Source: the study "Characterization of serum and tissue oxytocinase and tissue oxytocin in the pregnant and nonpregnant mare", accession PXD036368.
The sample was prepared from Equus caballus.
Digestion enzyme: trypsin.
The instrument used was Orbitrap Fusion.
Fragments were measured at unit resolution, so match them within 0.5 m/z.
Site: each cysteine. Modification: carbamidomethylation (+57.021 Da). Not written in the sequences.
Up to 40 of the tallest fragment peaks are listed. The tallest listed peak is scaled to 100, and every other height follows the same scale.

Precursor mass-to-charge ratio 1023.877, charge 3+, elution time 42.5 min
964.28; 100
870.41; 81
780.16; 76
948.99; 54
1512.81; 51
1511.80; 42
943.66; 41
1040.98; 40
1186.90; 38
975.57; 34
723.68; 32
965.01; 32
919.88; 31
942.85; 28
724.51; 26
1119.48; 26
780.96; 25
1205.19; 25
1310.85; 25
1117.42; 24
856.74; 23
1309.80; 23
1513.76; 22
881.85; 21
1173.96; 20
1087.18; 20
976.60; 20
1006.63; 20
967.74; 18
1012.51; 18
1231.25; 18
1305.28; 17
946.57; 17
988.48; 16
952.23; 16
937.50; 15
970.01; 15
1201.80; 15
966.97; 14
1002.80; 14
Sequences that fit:
1) LLSHCLLSTLAVHLPNDFTPAVHASLDK - 0.90
Modified residues: only the fixed ones | Calculated mass: 3068.6117 Da | Cleavages seen: 10 of 27 | Observed mass: 3068.609 Da | Stretches of unproven order: L1-S3, H4-L6, S8-L10, A11-V12, P15-T19, P20-A24, S25-D27
Peak labels: y9 at 937.50; y14 at 1511.80; y16++ +HL at 881.85; y18++ +AV at 966.97; y21++ +STL at 1117.42; y22++ +L at 1173.96; y25+++ +HCL at 919.88; b13++ at 723.68; b14++ +L at 780.16; b24+++ at 870.41; b27+++ +SLD at 975.57